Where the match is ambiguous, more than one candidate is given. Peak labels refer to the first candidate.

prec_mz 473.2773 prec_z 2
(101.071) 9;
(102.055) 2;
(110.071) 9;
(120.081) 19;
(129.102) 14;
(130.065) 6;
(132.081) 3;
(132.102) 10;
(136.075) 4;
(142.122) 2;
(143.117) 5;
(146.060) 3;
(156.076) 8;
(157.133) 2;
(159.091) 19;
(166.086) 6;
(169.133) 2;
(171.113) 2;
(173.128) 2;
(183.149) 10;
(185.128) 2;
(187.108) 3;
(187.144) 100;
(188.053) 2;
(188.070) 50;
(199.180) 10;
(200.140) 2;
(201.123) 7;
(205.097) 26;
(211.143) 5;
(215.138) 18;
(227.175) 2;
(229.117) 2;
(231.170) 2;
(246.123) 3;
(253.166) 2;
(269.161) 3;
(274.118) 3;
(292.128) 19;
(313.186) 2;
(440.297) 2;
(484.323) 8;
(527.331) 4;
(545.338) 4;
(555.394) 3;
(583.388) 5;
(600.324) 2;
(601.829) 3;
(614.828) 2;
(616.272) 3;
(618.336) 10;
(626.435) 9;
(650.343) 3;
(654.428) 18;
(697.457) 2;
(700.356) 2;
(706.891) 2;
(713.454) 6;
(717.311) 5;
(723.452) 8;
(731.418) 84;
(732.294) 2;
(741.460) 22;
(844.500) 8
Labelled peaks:
205.097	y1
292.128	y2
618.336	y5
731.418	y6
844.500	y7
215.138	b2
484.323	b4
583.388	b5
654.428	b6
741.460	b7
274.118	y2-H2O
600.324	y5-H2O
723.452	b7-H2O
187.144	a2
555.394	a5
626.435	a6
143.117	internal VA-CO
171.113	internal VA
199.180	internal LL-CO
227.175	internal LL
440.297	internal LRVA
159.091	immonium W
Best match: TLLRVASW (confident, 99%)
Mods: none; Formula: C44H72N12O11; Theoretical neutral mass: 944.5444 Da; Explained intensity: 63%; Bond coverage: 7 of 7; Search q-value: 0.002; From protein: Synaptogyrin-3 (SYNGR3, O43761); Protein positions: 26-33; Precursor neutral mass: 944.540 Da; Termini: one end was not made by the enzyme

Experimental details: Sampled organism(s): Homo sapiens. Sarkosyl-insoluble filaments were extracted from cortex of individuals with FTLD-TDP Type C and analysed by chymotryptic peptide mass spectrometry. The aim was to identify the proteins that make up the filaments, including ANXA11 together with TDP-43. Runs are STAGE-tip peptide fractions from two individuals. The sample: material: prefrontal cortex, sarkosyl-insoluble filament extract; clinical group: FTLD-TDP type C; extract: sarkosyl-insoluble, chymotrypsin digest; fraction: 2. The proteins underwent chymotrypsin digestion. Peptides were fragmented with HCD and the spectra were recorded on Q Exactive Plus.